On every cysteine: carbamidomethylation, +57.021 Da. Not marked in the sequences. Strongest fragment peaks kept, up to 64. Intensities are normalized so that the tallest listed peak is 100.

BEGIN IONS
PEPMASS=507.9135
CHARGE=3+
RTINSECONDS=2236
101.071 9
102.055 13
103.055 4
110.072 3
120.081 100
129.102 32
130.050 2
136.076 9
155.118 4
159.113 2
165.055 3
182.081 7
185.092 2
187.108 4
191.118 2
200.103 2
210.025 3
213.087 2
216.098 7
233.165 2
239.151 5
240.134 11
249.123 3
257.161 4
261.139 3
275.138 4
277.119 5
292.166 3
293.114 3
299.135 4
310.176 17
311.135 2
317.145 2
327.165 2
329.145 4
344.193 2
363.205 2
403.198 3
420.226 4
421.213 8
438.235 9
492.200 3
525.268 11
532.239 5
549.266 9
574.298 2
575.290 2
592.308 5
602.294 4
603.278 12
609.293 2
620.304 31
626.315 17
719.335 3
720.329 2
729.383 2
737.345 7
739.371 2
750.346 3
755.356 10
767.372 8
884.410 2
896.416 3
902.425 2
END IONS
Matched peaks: Imm-Q (101.07) | Imm-E (102.06) | Imm-F (120.08) | Imm-Y (136.08) | y1 (182.08) | int QA (200.10) | int SQ (216.10) | int FE-28 (249.12) | int QK (257.16) | b4(2+) (275.14) | int FE (277.12) | b2 (292.17) | int YE (293.11) | int TSQ-18 (299.14) | y2 (310.18) | int EQA-18 (311.14) | int TSQ (317.15) | int EQA (329.15) | int SQK (344.19) | b3-18 (403.20) | y3-18 (420.23) | b3 (421.21) | y3 (438.24) | y4 (525.27) | b4-17 (532.24) | b4 (549.27) | a5 (592.31) | b5-18 (602.29) | b5-17 (603.28) | y5-17 (609.29) | b5 (620.30) | y5 (626.32) | y6-18 (737.35) | b6-17 (750.35) | y6 (755.36) | b6 (767.37) | y7-18 (884.41) | b7 (896.42) | y7 (902.43)
Possible peptides:
1. KYEQAFETSQKY: very strong, 99%
Chemical formula: C69H100N16O23 | Bond coverage: 10 of 11 | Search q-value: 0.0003 | Organism: Homo sapiens | Residues whose order the peaks leave open: K1-Y2

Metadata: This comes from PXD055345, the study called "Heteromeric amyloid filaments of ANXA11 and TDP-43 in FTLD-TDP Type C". This one is from Homo sapiens. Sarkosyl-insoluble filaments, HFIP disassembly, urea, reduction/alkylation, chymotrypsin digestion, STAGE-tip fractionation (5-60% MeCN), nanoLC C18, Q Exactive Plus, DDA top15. Protein digestion was performed with chymotrypsin. For these measurements the instrument was Q Exactive Plus and fragmentation was done by HCD.